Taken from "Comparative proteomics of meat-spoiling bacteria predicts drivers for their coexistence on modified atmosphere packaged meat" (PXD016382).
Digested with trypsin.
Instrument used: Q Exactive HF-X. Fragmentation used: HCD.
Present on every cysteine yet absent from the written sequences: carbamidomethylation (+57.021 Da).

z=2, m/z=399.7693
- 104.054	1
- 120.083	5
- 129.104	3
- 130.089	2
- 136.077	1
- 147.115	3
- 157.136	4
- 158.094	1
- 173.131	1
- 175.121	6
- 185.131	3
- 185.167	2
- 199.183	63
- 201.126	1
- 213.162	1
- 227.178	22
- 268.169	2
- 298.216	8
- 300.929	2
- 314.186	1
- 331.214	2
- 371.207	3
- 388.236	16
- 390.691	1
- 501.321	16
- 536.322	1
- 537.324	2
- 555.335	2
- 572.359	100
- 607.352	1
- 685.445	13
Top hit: IIALGGVR
Match confidence: 0.99
Next best: none close
Modified residues: none; Molecular formula: C36H67N11O9; Precursor error: +14.7 ppm; Bonds covered: 6 of 7; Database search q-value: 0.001; Protein match: Ribonuclease J (rnj, A0A4R9CHE4); Position in protein: 6-13; Organism: Carnobacterium divergens; Order not shown by the fragments: G6-V7
Ion assignments:
  175.121 y1
  331.214 y3
  388.236 y4
  501.321 y5
  572.359 y6
  685.445 y7
  227.178 b2
  298.216 b3
  158.094 y1-NH3
  314.186 y3-NH3
  371.207 y4-NH3
  555.335 y6-NH3
  199.183 a2
  157.136 int. IA-CO
  185.131 int. IA